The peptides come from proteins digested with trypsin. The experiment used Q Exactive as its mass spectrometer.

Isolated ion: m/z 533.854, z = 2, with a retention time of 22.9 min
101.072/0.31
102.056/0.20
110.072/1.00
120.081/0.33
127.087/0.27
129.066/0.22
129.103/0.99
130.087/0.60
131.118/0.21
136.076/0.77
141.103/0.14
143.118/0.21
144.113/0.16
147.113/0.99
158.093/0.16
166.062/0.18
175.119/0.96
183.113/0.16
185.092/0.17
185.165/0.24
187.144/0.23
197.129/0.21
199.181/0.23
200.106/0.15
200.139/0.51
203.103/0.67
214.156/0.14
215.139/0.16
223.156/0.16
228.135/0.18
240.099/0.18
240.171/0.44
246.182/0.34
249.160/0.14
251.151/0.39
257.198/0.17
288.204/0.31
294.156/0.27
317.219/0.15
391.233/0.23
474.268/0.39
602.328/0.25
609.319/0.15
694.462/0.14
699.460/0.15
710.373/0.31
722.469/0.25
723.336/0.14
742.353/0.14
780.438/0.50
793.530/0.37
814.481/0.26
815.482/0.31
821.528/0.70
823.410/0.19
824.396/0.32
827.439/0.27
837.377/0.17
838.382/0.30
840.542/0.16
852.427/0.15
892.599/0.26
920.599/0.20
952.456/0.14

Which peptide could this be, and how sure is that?
LIERPIVVK
Posterior probability: 95%
Alternative assignments: none

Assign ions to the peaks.
102.056: imm(E) | 129.103: y1-H2O | 130.087: y1-NH3 | 147.113: y1 | 199.181: a2 | 246.182: y2 | 694.462: y6-NH3 | 722.469: b6 | 793.530: a7 | 821.528: b7 | 840.542: y7 | 892.599: a8 | 920.599: b8

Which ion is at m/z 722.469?
For m/z 722.469, the assignment is b6: the first 6 residues (LIERPI), charge 1+.

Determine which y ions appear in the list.
y1, y2 and y7.

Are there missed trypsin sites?
None present.